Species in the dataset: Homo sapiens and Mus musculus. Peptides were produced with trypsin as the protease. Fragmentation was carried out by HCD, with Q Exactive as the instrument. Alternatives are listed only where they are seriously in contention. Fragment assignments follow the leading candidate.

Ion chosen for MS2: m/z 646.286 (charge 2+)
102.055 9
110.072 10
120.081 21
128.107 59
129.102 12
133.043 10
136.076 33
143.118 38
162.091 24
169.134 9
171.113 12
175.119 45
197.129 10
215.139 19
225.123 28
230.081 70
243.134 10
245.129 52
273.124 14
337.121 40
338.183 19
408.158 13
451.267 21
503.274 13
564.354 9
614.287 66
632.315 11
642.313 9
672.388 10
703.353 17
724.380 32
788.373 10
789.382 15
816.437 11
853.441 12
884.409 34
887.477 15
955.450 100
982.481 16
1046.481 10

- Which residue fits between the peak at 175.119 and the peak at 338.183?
  Here the gap is 163.064, a match for tyrosine (Y) with its residue mass of 163.063.

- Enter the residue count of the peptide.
  The peptide is 9 residues long.

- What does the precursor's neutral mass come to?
  First m/z − 1.00728, then × 2: 1290.557 Da.

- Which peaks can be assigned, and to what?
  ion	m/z
y1	175.119
y2	338.183
y3	451.267
y4	564.354
y5	724.380
y6	884.409
y7	955.450
b2	337.121
b3	408.158
b2-CH4SO	273.124
a1	162.091
precursor-CH4SO²⁺	614.287
imm. C(cam)	133.043
imm. Y	136.076

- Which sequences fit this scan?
  (+26)-YM(ox)AC(cam)C(cam)LLYR
Reliability: 0.90

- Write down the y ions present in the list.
  y1, y2, y3, y4, y5, y6 and y7.

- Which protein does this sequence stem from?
  Tubulin alpha chain-like 3 (TUBAL3, A6NHL2, Homo sapiens), residues 319 to 327 (other genes whose proteins hold it: 6).